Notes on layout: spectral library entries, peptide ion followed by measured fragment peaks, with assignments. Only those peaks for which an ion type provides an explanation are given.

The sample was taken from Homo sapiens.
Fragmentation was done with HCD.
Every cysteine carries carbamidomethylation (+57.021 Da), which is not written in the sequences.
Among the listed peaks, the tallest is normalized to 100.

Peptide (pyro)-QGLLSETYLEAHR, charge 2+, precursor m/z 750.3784
101.071	6	Imm-Q
102.055	6	Imm-E
110.071	13	Imm-H
136.076	18	Imm-Y
173.128	10	internal LS-CO
175.119	73	y1
183.112	28	internal LS-H2O
189.086	7	internal SE-CO
199.071	9	internal SE-H2O
199.180	9	internal LL-CO
201.123	22	internal LS
217.081	15	internal SE
227.175	5	internal LL
254.149	16	a3
282.144	19	b3
300.118	16	internal SET-H2O
312.179	28	y2
318.129	16	internal SET
367.233	59	a4
383.214	67	y3
395.229	47	b4
445.227	11	y7++
454.266	6	a5
464.249	30	b5-H2O
482.260	35	b5
500.742	5	y8-H2O++
509.752	9	y8++
512.256	63	y4
544.263	9	y9-H2O++
553.266	31	y9++
593.291	13	b6-H2O
609.808	11	y10++
625.341	61	y5
694.340	25	b7-H2O
712.352	11	b7
741.372	16	p-H2O++
788.403	71	y6
857.403	10	b8-H2O
871.437	5	y7-H2O
889.451	94	y7
1000.487	11	y8-H2O
1018.494	53	y8
1087.516	14	y9-H2O
1105.526	100	y9
Confidence: almost certain

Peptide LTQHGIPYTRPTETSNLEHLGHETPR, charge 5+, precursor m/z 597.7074
110.072	36	Imm-H
215.139	5	b2
272.171	15	y2
308.172	5	internal HGI
373.220	21	y3
380.190	5	internal LEH
405.217	11	y7++
473.746	45	y8++
502.257	19	y4
529.264	22	y9-H2O++
537.278	28	b5
538.270	39	y9++
594.299	15	p-NH3^5
594.809	29	y10++
622.365	8	a6
632.349	10	b6-H2O
639.324	15	y5
643.324	8	y11-NH3++
650.362	37	b6
651.834	26	y11++
686.334	13	y12-H2O++
692.343	15	y18+++
695.346	23	y12++
696.344	64	y6
746.701	19	y19+++
747.888	18	b13++
748.389	21	b13++ isotope
779.053	56	y20+++
779.386	100	y20+++ isotope
789.413	9	b14-H2O++
809.420	29	y7
832.922	11	b15-H2O++
898.946	17	b16++
946.487	15	y8
Confidence: almost certain

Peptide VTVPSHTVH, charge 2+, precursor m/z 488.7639
110.072	51	Imm-H
156.077	63	y1
173.128	74	a2
183.113	100	b2-H2O
201.123	45	b2
237.135	9	y2-H2O
247.129	8	y4++
255.143	8	y2
282.181	15	b3-H2O
339.172	49	y6++
356.192	29	y3
423.200	12	internal PSHT
493.253	9	y4
522.269	35	internal PSHTV
580.286	9	y5
659.329	12	y6-H2O
677.337	57	y6
Confidence: almost certain